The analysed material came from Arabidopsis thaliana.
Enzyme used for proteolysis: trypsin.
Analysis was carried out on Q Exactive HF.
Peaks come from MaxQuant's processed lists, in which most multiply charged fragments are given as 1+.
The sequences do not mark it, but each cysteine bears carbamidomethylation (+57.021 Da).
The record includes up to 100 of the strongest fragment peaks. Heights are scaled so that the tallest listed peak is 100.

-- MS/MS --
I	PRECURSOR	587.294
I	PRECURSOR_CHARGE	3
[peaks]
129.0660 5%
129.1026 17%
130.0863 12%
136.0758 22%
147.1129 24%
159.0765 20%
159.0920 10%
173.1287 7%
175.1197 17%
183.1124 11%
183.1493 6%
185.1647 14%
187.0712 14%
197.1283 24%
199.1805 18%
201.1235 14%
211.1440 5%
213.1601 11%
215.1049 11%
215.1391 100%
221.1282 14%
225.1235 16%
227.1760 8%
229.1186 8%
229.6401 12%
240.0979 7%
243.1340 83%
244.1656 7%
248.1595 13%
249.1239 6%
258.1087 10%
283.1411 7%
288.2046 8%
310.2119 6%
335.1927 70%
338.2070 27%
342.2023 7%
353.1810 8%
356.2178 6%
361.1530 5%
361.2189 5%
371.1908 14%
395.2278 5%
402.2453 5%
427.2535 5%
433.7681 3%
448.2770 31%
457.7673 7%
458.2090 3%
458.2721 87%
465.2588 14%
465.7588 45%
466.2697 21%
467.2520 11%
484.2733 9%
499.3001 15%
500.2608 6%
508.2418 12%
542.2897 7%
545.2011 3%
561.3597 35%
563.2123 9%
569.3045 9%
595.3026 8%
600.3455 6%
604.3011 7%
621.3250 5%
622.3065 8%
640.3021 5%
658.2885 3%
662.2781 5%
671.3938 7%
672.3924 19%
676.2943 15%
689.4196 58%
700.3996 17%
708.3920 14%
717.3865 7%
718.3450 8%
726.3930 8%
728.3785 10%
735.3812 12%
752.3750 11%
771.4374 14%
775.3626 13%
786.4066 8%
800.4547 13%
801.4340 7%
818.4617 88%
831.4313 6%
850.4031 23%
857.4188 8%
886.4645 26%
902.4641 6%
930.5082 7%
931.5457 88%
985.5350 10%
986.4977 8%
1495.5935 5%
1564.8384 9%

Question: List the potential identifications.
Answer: LSDSCLVVDALEPSVR [90%]

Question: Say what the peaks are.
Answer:
175.1197 → y1
361.2189 → y3
458.2721 → y4
229.6401 → y4^2
700.3996 → y6
771.4374 → y7
886.4645 → y8
985.5350 → y9
201.1235 → b2
563.2123 → b5
676.2943 → b6
775.3626 → b7
221.1282 → y4-NH3^2
569.3045 → y5-H2O
183.1124 → b2-H2O
545.2011 → b5-H2O
658.2885 → b6-H2O
173.1287 → a2